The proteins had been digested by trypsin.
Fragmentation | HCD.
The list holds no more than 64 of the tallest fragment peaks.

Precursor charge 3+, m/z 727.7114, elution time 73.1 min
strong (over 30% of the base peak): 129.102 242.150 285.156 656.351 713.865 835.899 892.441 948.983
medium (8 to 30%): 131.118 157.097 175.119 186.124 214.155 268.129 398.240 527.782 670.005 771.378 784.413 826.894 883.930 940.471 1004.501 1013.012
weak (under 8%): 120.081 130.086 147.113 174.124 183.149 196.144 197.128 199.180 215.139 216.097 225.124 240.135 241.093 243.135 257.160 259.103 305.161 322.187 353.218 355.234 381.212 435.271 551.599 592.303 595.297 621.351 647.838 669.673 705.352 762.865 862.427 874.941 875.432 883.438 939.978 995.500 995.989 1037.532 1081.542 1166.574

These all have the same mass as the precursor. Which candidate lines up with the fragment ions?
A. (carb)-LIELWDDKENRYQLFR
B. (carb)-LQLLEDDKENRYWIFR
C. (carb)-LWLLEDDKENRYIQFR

B, peptide (carb)-LQLLEDDKENRYWIFR. A count of matched b and y ions gives 5 for A, 17 for B and 4 for C.

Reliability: high, 99%
Matched peaks: 120.081 imm. F | 129.102 a1 | 157.097 b1 | 175.119 y1 | 214.155 QL-CO internal | 215.139 LE-CO internal | 225.124 LE-H2O internal | 242.150 QL internal | 243.135 LE internal | 257.160 a2 | 268.129 b2-NH3 | 285.156 b2 | 305.161 y2-NH3 | 322.187 y2 | 355.234 QLL internal | 381.212 b3-NH3 | 398.240 b3 | 435.271 y3 | 527.782 y7^2 | 592.303 y8^2 | 595.297 y13^3 | 621.351 y4 | 647.838 y9-NH3^2 | 656.351 y9^2 | 705.352 y10-NH3^2 | 713.865 y10^2 | 762.865 y11-NH3^2 | 771.378 y11^2 | 784.413 y5 | 826.894 y12-H2O^2 | 835.899 y12^2 | 883.438 y13-H2O^2 | 883.930 y13-NH3^2 | 892.441 y13^2 | 939.978 y14-H2O^2 | 940.471 y14-NH3^2 | 948.983 y14^2 | 1004.501 y15-NH3^2 | 1013.012 y15^2 | 1037.532 y7-NH3 | 1166.574 y8-NH3